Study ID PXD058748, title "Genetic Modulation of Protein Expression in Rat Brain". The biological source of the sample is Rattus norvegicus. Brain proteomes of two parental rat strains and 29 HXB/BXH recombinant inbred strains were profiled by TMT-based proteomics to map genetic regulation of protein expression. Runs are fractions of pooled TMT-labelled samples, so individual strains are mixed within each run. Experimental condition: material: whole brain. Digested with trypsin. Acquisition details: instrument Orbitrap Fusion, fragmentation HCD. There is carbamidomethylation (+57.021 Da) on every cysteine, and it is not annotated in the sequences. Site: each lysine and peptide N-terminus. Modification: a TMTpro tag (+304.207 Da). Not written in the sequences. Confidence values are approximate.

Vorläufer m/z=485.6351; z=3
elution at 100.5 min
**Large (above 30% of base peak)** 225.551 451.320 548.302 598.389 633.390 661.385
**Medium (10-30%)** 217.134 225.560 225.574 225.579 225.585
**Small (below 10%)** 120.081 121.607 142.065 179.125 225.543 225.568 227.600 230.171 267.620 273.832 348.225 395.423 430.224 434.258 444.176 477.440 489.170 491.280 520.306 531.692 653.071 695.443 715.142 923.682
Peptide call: EGGIVPFK (0.99)
Formula: C56[13C]14H113N11[15N]4O17
Calculated monoisotopic mass: 1453.8790 Da
Mass error: +3.1 ppm
Matched intensity: 58%
Residues the ladder does not order: none
Assignments:
120.081: imm(F)
348.225: y3++
434.258: b1
451.320: y1
491.280: b2
520.306: a3
548.302: b3
598.389: y2
633.390: a4
661.385: b4
695.443: y3